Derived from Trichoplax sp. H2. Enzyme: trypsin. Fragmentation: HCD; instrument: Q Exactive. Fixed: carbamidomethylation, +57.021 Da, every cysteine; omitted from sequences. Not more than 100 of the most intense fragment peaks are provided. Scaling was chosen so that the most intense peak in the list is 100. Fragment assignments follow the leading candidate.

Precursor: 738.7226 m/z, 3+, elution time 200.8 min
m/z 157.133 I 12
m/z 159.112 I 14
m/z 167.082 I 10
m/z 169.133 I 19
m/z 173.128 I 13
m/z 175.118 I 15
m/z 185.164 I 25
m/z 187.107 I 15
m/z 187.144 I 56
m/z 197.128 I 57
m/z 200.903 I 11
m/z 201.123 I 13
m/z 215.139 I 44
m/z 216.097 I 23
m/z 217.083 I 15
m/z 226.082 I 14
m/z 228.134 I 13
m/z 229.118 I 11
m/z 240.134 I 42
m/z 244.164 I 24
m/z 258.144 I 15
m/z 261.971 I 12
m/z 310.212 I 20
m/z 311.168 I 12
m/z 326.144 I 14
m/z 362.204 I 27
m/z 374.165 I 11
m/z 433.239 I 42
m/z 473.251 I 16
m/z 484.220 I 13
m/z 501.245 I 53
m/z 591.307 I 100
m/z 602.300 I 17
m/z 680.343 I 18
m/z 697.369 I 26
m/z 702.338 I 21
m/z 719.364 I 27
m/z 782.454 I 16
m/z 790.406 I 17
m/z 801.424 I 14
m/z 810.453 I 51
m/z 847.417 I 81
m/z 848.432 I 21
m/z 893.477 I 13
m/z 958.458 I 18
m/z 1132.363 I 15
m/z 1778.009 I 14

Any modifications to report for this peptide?
Yes, it has cyclisation to pyroglutamate on the N-terminus.

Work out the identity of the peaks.
internal PV-CO: 169.13
internal IT-CO: 187.14
internal PV: 197.13
internal IT: 215.14
internal TN: 216.10
b2+: 240.13
y2-NH3+: 258.14
internal PVI: 310.21
y3+: 362.20
y4+: 433.24
a4+: 473.25
b4-NH3+: 484.22
b4+: 501.25
y6+: 591.31
b6-NH3+: 680.34
b6+: 697.37
y7-NH3+: 702.34
y7+: 719.36
a7+: 782.45
y8+: 790.41
b7+: 810.45
y9+: 847.42
b8-H2O+: 893.48
y10-NH3+: 958.46

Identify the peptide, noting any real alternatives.
(pyro)-QKNFPVITITNQGAQGTASQK
Match probability: 99%

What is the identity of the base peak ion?
The annotation at m/z 591.307 is y6+, which stands for the last 6 residues (GTASQK), charge 1+.

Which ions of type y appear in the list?
y3, y4, y6, y7, y8 and y9.

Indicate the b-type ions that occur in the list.
b2, b4, b6 and b7.

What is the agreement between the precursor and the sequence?
The calculated value is m/z 738.7220, and the resulting error is +0.9 ppm.